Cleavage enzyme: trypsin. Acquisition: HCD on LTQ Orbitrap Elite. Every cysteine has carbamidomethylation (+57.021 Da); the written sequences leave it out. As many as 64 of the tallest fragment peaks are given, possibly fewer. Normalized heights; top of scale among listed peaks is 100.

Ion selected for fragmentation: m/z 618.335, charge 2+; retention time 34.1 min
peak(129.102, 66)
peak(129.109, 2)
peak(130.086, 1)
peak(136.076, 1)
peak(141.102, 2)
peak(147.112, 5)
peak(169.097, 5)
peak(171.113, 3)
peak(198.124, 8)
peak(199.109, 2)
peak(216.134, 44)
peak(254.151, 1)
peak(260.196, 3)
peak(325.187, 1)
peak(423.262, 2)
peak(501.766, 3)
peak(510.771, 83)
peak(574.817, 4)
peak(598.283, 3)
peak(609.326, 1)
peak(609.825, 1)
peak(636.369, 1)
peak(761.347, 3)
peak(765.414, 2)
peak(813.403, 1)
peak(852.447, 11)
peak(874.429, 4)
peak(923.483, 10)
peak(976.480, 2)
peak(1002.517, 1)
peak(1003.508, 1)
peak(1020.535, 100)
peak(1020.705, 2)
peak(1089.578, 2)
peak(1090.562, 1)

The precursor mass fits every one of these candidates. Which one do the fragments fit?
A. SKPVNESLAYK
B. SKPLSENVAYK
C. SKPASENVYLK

Choose C, SKPASENVYLK. Tally of matched b and y ions: 7 for A, 7 for B and 13 for C.

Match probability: 99%
Interpreted peaks: y1-H2O (129.10); y1-NH3 (130.09); Y immonium (136.08); internal PA-CO (141.10); y1 (147.11); internal PA (169.10); b2-H2O (198.12); b2-NH3 (199.11); b2 (216.13); y2 (260.20); y3 (423.26); y9-H2O++ (501.77); y9++ (510.77); y10++ (574.82); internal PASENV (598.28); precursor-H2O++ (609.33); precursor-NH3++ (609.83); y5 (636.37); y6 (765.41); b8 (813.40); y7 (852.45); y8 (923.48); b9 (976.48); y9-H2O (1002.52); y9-NH3 (1003.51); y9 (1020.54)